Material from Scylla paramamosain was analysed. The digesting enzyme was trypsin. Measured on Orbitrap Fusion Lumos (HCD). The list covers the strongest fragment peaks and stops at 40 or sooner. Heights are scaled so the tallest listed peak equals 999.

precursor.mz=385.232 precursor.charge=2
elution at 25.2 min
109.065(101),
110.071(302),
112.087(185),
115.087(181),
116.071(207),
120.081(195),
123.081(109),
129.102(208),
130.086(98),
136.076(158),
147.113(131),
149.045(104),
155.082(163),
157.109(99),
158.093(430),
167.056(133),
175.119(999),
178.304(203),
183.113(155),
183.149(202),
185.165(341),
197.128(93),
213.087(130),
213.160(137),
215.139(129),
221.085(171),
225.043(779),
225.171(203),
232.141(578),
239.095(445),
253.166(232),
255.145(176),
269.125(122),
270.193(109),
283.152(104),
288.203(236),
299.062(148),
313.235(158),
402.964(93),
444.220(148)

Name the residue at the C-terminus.
Arginine, R.

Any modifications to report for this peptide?
No, nothing to report.

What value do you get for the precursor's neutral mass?
Using (m/z − 1.00728) × 2, the mass is 768.449 Da.

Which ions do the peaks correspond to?
175.119 = y1+; 232.141 = y2+; 444.220 = y4+; 213.160 = b2+; 157.109 = y1-H2O+; 158.093 = y1-NH3+; 185.165 = a2+; 112.087 = immonium R-NH3

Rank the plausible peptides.
VLLPDGR
P(correct): 90%

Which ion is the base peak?
The ion at m/z 175.119 is y1+, corresponding to the last residue (R), charge 1+.

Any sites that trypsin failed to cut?
No missed cleavages.

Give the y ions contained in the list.
y1, y2 and y4.

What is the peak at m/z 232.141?
m/z 232.141 is labelled y2+, which refers to the last 2 residues (GR), charge 1+.